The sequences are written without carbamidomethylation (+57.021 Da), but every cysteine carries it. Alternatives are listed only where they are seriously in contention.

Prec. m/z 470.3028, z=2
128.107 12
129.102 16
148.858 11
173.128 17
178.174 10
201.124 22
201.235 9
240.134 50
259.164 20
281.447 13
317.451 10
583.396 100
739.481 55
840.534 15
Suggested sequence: VTGVPVVLR (strong)
Precursor mass error: -0.3 ppm
Intensity explained: 72%
Ions assigned: y5 583.396 | y7 739.481 | b3-H2O 240.134 | b2 201.124 | a2 173.128 | y8 840.534

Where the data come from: Source organism: Bacillus amyloliquefaciens. The sample: strain: Ba168 (CGMCC 6462); material: culture supernatant proteins; medium: inorganic nitrogen medium (glucose, ammonium sulfate); time: 72 h; extract: ammonium sulfate precipitate, tryptic digest. The digesting enzyme was trypsin. Spectra from Q Exactive.